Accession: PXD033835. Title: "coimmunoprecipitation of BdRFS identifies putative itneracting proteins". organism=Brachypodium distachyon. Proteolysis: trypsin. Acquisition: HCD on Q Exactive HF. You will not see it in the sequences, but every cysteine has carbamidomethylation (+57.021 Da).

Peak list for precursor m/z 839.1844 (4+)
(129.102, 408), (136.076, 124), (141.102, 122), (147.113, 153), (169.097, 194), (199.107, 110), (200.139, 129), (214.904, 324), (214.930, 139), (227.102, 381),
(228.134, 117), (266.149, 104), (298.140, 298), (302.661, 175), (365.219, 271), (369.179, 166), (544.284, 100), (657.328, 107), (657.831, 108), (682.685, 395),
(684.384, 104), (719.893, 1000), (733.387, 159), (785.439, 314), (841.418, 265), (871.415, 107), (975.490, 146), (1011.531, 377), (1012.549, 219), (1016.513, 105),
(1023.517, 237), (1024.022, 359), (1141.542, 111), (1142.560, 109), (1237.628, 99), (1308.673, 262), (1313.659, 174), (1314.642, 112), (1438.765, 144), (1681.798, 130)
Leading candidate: KVEVEVTPEPEAPPAVPAAEPEAPAKDVTEEK, probability 90%
Modifications: none
Molecular formula: C148H237N35O53
From protein: Remorin C-terminal domain-containing protein (LOC100841796, I1J014)
Species: Brachypodium distachyon
Labelled peaks: {"129.102": "y1-H2O", "147.113": "y1", "266.149": "int(APP)", "298.140": "int(PEA)", "365.219": "int(PPAV)", "369.179": "int(PAAE)", "544.284": "y10++", "657.328": "y12++", "657.831": "y12++ isotope", "682.685": "y20+++", "684.384": "b6", "785.439": "b7", "841.418": "y16++", "1011.531": "b9", "1016.513": "y9", "1023.517": "y20++", "1024.022": "y20++ isotope", "1237.628": "b11", "1308.673": "b12", "1313.659": "y12", "1681.798": "y16"}